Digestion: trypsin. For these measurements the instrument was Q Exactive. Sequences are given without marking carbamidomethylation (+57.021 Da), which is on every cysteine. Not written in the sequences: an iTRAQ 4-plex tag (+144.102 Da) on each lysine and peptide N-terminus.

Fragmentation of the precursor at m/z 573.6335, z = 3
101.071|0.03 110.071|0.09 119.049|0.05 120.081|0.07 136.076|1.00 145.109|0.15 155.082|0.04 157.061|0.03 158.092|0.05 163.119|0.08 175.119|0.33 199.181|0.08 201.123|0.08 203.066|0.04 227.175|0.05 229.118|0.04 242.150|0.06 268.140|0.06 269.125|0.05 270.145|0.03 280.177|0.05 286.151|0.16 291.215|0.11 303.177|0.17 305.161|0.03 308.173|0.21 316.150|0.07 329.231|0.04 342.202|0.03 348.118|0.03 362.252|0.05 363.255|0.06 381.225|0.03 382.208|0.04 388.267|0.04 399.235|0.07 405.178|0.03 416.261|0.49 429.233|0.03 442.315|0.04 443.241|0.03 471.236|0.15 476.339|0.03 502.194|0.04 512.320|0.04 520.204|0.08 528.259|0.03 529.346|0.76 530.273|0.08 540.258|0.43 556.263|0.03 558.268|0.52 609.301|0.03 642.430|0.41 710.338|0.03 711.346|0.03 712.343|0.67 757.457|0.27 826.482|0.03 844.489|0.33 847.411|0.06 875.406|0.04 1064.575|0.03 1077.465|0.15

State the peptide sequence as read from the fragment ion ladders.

Neutral precursor mass: 1717.879 Da, from m/z 573.6335 at charge 3+.

Starting from water plus a proton (19.018), the y series reads from the C-terminus:
y1 175.119: +156.101 = R
y2 303.177: +128.058 = Q
y3 416.261: +113.084 = L/I
y4 529.346: +113.085 = L/I
y5 642.430: +113.084 = L/I
y6 757.457: +115.027 = D
y7 844.489: +87.032 = S
y9 1064.575: +220.086 = perhaps G + Y (order unknown)
From the last y ion to the whole peptide (MH+): 654.31 = a gap, left open

b fragments, read from the N-terminus, starting with one proton (1.007):
b1 308.173: +307.166 = Y with the terminal +144.10
b2 471.236: +163.063 = Y
b3 558.268: +87.032 = S
b5 712.343: +154.075 = perhaps G + P (order unknown)
b6 875.406: +163.063 = Y
b8 1077.465: +202.059 = perhaps A + M, or D + S (order unknown)

Joining the ladders at b 558.268 and y 1064.575: 97.05 = P
Joining the ladders at b 712.343 and y 1064.575: 57.02 = G

YYSPGYSDILLQR is the matched peptide, and its calculated mass is 1717.880 Da. Note that the steps do not separate L from I.

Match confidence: 99%
Peak annotations: {"y1": 175.119, "y2": 303.177, "y3": 416.261, "y4": 529.346, "y5": 642.430, "y6": 757.457, "y7": 844.489, "y9": 1064.575, "b1": 308.173, "b2": 471.236, "b3": 558.268, "b5": 712.343, "b6": 875.406, "b8": 1077.465, "y1-NH3": 158.092, "y2-NH3": 286.151, "y3-NH3": 399.235, "y4-NH3": 512.320, "y7-H2O": 826.482, "b3-H2O": 540.258, "a1": 280.177, "a2": 443.241, "a3": 530.273, "a6": 847.411, "int PG": 155.082, "int IL-CO": 199.181, "int DI-CO": 201.123, "int SD": 203.066, "int IL": 227.175, "int DI": 229.118, "int LQ": 242.150, "int SDI": 316.150, "int DIL": 342.202, "int YSPG": 405.178, "int SDIL": 429.233, "int PGYSD": 520.204, "immonium Q": 101.071, "immonium Y": 136.076, "whole tag": 145.109}